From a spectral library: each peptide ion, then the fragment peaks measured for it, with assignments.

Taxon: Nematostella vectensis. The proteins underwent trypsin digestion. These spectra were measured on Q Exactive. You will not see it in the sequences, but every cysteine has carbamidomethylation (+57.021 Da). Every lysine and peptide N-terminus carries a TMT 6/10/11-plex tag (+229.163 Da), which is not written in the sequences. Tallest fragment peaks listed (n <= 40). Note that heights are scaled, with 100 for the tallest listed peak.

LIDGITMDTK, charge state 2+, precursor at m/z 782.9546
  110.071 (10.4)
  136.075 (8.2)
  158.135 (5.6)
  175.118 (58.6)
  176.159 (18.8)
  188.159 (11.7)
  229.128 (5.0)
  230.169 (100.0) [intact tag]
  315.258 (22.4) [a1]
  343.253 (46.3) [b1]
  376.274 (19.7) [y1]
  428.342 (4.6) [a2]
  456.337 (16.3) [b2]
  477.321 (58.0) [y2]
  571.363 (45.1) [b3]
  574.338 (4.5) [y3-H2O]
  592.348 (9.1) [y3]
  628.384 (12.0) [b4]
  713.473 (6.8) [a5]
  723.388 (6.9) [y4]
  741.474 (8.6) [b5]
  824.435 (12.5) [y5]
  842.514 (5.1) [b6]
  847.452 (6.0)
  946.518 (6.4)
  994.540 (16.0) [y7]
  1045.587 (7.4)
  1088.583 (9.3) [b8]
  1089.585 (20.7)
  1109.565 (6.9) [y8]
  1222.651 (4.4) [y9]
  1223.653 (13.3)
  1336.738 (6.8)
  1342.728 (8.7)
  1390.753 (9.6)
  1407.772 (14.8)
  1408.771 (47.7)
  1499.858 (71.0)
  1521.873 (6.4)
  1547.890 (9.2)
Estimated confidence: high, 99%

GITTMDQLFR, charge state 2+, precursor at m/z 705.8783
  101.070 (12.9) [Imm-Q]
  104.052 (12.1) [Imm-M]
  110.070 (16.2)
  112.086 (10.4) [Imm-R-NH3]
  120.079 (38.4) [Imm-F]
  158.091 (16.3) [y1-NH3]
  175.117 (81.0) [y1]
  176.157 (12.5)
  188.157 (15.5)
  190.095 (13.4)
  230.167 (75.6) [intact tag]
  259.193 (9.1) [a1]
  287.188 (33.7) [b1]
  305.157 (26.6) [y2-NH3]
  322.183 (10.2) [y2]
  372.276 (26.4) [a2]
  376.271 (18.5)
  400.271 (23.4) [b2]
  501.317 (21.5) [b3]
  505.312 (16.9)
  545.315 (11.6) [y4-H2O]
  563.323 (100.0) [y4]
  602.364 (34.7) [b4]
  683.862 (19.4)
  715.446 (28.1)
  733.402 (21.6) [b5]
  815.530 (34.6)
  848.428 (89.1) [b6]
  910.434 (11.1) [y7]
  976.485 (51.5) [b7]
  1011.479 (25.2) [y8]
  1057.652 (24.1)
  1089.567 (17.2) [b8]
  1140.688 (10.9)
  1158.699 (19.2)
  1181.584 (16.6)
  1209.592 (10.2)
  1235.599 (14.7)
  1252.620 (62.3)
  1400.820 (13.5)
Estimated confidence: high, 99%